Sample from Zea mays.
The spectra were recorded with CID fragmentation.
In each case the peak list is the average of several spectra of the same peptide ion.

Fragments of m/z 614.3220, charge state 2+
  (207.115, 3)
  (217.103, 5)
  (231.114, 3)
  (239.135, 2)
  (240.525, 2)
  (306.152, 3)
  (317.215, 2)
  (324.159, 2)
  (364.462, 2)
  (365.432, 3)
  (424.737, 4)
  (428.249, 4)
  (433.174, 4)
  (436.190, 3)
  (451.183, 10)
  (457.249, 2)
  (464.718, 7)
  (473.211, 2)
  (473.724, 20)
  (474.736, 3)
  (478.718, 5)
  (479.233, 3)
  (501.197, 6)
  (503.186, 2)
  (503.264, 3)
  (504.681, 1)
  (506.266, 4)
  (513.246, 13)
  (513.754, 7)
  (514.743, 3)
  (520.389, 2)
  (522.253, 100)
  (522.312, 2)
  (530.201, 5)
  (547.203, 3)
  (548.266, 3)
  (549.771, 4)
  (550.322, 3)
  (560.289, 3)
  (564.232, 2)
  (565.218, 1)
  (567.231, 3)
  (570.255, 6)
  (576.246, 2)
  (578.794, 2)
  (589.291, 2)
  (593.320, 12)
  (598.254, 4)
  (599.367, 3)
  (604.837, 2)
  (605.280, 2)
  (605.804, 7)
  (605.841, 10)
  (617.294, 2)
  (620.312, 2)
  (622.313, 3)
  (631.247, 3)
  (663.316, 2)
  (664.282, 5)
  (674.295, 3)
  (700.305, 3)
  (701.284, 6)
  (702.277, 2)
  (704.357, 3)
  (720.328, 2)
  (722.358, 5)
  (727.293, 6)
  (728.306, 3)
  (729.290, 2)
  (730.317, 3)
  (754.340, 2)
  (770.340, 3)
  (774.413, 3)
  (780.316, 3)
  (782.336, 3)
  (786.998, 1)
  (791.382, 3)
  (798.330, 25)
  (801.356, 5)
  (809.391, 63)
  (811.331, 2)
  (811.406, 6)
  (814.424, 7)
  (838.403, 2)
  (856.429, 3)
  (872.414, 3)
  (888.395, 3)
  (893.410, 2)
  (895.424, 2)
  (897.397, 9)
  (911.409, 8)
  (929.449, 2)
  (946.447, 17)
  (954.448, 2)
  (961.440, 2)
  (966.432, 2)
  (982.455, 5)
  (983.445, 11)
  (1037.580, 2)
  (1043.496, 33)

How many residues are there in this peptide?
11 residues in total.

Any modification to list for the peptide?
None to report.

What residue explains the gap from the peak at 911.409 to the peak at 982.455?
Subtraction gives 71.046, which matches the residue mass of alanine (A) (71.037).

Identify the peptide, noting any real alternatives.
ALPHSEFEAVK
P(correct): 0.99
Alternatives: none close

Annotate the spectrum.
317.22 [y3], 428.25 [y4-H2O], 451.18 [int PHSE], 464.72 [y8-H2O^2], 473.72 [y8^2], 501.20 [int HSEF], 506.27 [b5], 513.25 [y9-H2O^2], 513.75 [y9-H2O^2 isotope], 522.25 [y9^2], 578.79 [y10^2], 593.32 [y5], 598.25 [int PHSEF], 605.80 [p-NH3^2], 617.29 [b6-H2O], 704.36 [y6-H2O], 722.36 [y6], 727.29 [int PHSEFE], 728.31 [int PHSEFE isotope], 791.38 [y7-H2O], 809.39 [y7], 893.41 [b8-H2O], 911.41 [b8], 946.45 [y8], 954.45 [a9], 982.46 [b9], 1043.50 [y9]

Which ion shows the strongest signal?
The peak at m/z 522.253 is y9^2: the last 9 residues (PHSEFEAVK), charge 2+.